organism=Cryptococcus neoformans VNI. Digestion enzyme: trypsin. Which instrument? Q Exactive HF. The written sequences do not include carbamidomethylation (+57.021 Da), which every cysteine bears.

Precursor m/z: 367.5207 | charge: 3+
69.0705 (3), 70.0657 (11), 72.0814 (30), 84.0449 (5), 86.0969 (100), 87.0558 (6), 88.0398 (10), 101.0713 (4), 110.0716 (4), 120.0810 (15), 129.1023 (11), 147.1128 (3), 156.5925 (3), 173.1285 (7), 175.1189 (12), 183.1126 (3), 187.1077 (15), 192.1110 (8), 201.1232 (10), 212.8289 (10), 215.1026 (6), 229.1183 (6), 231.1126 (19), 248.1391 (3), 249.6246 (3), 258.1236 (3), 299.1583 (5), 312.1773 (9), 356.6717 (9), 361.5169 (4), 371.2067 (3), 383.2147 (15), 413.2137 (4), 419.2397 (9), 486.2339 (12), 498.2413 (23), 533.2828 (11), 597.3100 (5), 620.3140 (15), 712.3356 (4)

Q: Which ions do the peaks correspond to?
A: Imm-L/I = 86.0969, Imm-V = 72.0814, y4 = 498.2413, Imm-F = 120.0810, y3 = 383.2147, int(DV-CO) = 187.1077, y1 = 175.1189, b4-H2O = 486.2339, Imm-D = 88.0398, int(LD-CO) = 201.1232, y6^2 = 356.6717, y2 = 312.1773, y3^2 = 192.1110, int(LD) = 229.1183, int(DV) = 215.1026, Imm-Q-NH3 = 84.0449, y5^2 = 299.1583, y5 = 597.3100, Imm-H = 110.0716, y6 = 712.3356, parent-H2O^3 = 361.5169, a1 = 101.0713, y7^2 = 413.2137, y4^2 = 249.6246, b2-H2O = 258.1236, b3-H2O = 371.2067, y2^2 = 156.5925, a2 = 248.1391

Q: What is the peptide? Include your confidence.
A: QFLDVDAHR
Match confidence: high

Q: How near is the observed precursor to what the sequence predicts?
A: The expected m/z is 367.5210, making the error -0.7 ppm.

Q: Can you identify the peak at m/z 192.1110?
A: m/z 192.1110 = y3^2; the last 3 residues (AHR), charge 2+.

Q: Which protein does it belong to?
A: Amidophosphoribosyltransferase (CNAG_02853, J9VMK7), residues 120 to 128.